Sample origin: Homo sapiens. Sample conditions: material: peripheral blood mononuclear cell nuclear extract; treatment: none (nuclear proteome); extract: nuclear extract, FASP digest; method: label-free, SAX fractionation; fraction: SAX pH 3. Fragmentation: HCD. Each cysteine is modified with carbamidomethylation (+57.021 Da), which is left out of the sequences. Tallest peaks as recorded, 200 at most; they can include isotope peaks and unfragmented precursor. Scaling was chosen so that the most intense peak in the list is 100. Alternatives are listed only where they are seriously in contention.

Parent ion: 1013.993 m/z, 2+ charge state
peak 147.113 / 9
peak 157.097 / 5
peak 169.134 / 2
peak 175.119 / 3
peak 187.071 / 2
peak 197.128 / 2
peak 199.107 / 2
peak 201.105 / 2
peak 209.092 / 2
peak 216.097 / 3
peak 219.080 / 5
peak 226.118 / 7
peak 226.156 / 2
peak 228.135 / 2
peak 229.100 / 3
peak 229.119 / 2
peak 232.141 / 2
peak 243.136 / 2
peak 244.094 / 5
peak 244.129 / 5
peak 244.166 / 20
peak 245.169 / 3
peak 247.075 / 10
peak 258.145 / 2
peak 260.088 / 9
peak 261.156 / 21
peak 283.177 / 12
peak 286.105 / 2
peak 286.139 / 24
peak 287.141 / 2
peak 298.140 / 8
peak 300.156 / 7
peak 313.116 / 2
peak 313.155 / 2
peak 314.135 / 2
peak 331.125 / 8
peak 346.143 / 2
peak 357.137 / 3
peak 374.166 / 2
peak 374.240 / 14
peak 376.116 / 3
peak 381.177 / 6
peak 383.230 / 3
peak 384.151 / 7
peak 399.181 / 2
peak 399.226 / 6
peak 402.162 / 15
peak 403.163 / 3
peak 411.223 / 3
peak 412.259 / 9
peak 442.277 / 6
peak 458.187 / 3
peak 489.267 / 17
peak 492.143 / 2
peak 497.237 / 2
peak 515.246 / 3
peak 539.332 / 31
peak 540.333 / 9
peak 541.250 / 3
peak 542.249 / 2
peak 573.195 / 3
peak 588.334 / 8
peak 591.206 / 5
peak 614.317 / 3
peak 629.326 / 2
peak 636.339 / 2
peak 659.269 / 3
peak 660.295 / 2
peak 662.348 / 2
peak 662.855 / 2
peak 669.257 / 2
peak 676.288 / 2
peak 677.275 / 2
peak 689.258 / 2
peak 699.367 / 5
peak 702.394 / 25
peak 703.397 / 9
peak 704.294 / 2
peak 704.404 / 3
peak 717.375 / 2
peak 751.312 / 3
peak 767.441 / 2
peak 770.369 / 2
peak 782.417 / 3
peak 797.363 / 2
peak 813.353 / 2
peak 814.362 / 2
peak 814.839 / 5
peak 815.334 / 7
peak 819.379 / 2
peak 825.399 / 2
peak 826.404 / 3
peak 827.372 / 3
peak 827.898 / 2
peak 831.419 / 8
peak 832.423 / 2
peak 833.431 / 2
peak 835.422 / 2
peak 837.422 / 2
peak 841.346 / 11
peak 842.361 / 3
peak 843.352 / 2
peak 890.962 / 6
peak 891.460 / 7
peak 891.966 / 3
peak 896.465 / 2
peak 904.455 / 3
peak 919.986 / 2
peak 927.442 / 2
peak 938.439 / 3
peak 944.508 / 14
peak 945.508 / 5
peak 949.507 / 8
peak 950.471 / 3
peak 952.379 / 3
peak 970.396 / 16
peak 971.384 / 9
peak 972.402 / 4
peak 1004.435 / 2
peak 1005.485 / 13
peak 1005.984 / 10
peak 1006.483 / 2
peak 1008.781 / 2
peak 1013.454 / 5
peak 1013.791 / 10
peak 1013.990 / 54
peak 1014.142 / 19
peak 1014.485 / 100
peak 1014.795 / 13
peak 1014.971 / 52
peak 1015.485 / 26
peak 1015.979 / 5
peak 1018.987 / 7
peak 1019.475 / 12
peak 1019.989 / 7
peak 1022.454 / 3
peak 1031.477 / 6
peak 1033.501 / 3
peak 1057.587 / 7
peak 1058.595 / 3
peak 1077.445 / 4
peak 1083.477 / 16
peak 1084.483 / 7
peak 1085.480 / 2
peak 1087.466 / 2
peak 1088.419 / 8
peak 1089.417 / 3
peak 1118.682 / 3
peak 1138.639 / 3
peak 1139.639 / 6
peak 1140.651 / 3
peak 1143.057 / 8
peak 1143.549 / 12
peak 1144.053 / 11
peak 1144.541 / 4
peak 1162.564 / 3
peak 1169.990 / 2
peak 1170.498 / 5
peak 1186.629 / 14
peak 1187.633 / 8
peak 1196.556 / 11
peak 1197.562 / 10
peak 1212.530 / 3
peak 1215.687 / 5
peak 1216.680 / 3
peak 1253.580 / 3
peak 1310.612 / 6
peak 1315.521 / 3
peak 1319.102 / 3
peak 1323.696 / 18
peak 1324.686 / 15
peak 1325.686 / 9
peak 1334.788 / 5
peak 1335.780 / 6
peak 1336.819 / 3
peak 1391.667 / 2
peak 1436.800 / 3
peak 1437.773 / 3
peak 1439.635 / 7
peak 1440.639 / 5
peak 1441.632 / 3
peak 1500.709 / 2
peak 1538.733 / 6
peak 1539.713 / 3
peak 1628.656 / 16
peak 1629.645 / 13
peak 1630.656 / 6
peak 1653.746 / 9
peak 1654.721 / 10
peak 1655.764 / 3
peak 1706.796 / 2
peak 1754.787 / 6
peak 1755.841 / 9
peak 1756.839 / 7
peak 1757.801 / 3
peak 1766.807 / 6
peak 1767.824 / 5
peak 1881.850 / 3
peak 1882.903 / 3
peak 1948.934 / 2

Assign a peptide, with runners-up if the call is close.
MDENTLHEILNEVDLNK (high)

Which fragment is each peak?
y1 = 147.11, y2 = 261.16, y3 = 374.24, y4 = 489.27, y5 = 588.33, y6 = 717.38, y7 = 831.42, y8 = 944.51, y9 = 1057.59, y10 = 1186.63, y11 = 1323.70, y11++ = 662.35, y15++ = 890.96, b2 = 247.08, b3 = 376.12, b5 = 591.21, b6 = 704.29, b7 = 841.35, b8 = 970.40, b9 = 1083.48, b10 = 1196.56, b11 = 1310.61, b12 = 1439.64, b13 = 1538.73, b14 = 1653.75, b14++ = 827.37, b15 = 1766.81, y2-NH3 = 244.13, y6-H2O = 699.37, b5-H2O = 573.20, b8-H2O = 952.38, a2 = 219.08, a7 = 813.35, precursor-NH3++ = 1005.49, precursor++ = 1013.99, internal-NEVD = 458.19, y11++ isotope = 662.86, a7 isotope = 814.36, y7 isotope = 832.42, y7 2nd isotope = 833.43, y15++ isotope = 891.46, y15++ 2nd isotope = 891.97, y8 isotope = 945.51, precursor-NH3++ isotope = 1005.98, precursor-NH3++ 2nd isotope = 1006.48, precursor++ isotope = 1014.49, y9 isotope = 1058.60, b9 isotope = 1084.48, b9 2nd isotope = 1085.48, y10 isotope = 1187.63, b10 isotope = 1197.56, b12 isotope = 1440.64, b12 2nd isotope = 1441.63, b15 isotope = 1767.82

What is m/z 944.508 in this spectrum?
The ion observed at m/z 944.508 is y8. It represents the last 8 residues (LNEVDLNK), charge 1+.

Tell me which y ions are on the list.
y1, y2, y3, y4, y5, y6, y7, y8, y9, y10, y11 and y15.

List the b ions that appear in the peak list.
b2, b3, b5, b6, b7, b8, b9, b10, b11, b12, b13, b14 and b15.